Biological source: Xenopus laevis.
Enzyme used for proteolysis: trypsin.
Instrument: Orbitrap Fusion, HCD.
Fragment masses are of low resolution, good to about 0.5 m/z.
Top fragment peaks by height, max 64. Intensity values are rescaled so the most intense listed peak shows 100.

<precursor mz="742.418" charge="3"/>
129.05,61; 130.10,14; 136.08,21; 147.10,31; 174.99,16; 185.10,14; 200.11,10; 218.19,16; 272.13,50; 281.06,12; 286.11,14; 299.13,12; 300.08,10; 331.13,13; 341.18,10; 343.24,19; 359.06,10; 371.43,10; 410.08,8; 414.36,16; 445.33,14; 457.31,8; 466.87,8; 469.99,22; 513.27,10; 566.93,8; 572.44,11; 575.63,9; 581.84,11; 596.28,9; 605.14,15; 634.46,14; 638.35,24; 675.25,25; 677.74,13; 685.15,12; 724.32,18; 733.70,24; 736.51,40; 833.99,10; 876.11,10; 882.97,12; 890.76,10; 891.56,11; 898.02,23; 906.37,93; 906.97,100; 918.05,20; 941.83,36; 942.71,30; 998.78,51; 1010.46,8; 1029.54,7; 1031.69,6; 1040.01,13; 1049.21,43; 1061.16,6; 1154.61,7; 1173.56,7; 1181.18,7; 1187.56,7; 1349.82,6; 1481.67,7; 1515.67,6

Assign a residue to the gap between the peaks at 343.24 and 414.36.
The observed gap, 71.12, agrees with the residue mass of alanine (A), 71.04.

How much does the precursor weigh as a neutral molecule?
2224.232 Da, which is the difference m/z − 1.00728 multiplied by 3.

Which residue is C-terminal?
Lysine, symbol K.

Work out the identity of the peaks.
y1-H2O = 129.05; y1 = 147.10; y2-H2O = 200.11; y2 = 218.19; y3 = 331.13; b3 = 343.24; b4 = 414.36; y4 = 445.33; y15 3+ = 572.44; precursor-H2O 3+ = 736.51; y16 2+ = 906.97; y17 2+ = 941.83; y18 2+ = 998.78; b19 2+ or y19-H2O 2+ = 1040.01; y19 2+ = 1049.21

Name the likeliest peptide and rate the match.
1. KTLAPSIATRPQWTQTNLAK (confidence 99%)

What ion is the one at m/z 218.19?
m/z 218.19 represents y2, namely the last 2 residues (AK), charge 1+.

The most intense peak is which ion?
Ion: y16 2+. m/z: 906.97. Corresponds to the last 16 residues (PSIATRPQWTQTNLAK), charge 2+.

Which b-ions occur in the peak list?
b3 and b4.

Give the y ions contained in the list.
y1, y2, y3, y4, y15, y16, y17, y18 and y19.